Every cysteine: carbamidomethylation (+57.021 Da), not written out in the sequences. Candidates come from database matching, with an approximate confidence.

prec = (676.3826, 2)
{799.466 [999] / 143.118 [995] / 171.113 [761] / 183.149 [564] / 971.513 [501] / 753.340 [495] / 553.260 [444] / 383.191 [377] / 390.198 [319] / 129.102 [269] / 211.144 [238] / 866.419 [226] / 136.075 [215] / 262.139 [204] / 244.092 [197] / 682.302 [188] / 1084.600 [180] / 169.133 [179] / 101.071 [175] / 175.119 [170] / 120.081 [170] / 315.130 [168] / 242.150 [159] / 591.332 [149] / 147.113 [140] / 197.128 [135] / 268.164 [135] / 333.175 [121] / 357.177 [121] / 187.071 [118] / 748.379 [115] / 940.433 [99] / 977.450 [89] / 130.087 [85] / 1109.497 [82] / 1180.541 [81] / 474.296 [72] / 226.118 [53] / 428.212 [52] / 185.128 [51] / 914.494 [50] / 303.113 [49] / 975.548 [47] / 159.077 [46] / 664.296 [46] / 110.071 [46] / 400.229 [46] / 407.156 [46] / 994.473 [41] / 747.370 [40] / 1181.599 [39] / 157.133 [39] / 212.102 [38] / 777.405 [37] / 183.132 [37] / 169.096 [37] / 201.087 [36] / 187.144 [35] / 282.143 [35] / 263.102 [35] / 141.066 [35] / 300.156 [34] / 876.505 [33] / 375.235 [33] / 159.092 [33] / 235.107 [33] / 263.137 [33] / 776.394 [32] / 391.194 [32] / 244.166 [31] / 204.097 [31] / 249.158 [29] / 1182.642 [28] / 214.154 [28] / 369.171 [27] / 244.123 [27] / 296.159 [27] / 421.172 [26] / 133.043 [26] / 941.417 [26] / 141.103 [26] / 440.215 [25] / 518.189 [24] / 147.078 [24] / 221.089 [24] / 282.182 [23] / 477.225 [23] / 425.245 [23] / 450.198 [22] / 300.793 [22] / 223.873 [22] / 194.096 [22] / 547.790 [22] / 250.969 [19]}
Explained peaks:
  143.12 a2
  171.11 b2
  175.12 y1
  268.16 b3
  282.18 internal APL
  375.24 y3
  383.19 internal PLGD
  591.33 y11++
  799.47 y7
  914.49 y8
  971.51 y9
  1084.60 y10
Best hit: VAPLGDPVEVTVR (confidence 0.99)
Chemical formula: C60H102N16O19
Bonds covered: 7 of 12
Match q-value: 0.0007
Observed mass: 1350.751 Da

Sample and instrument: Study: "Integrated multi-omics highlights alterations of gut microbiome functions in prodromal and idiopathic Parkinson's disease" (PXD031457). Recorded for this sample: organism: human gut metagenome; material: feces. The digesting enzyme was trypsin. Note that the instrument was Q Exactive HF.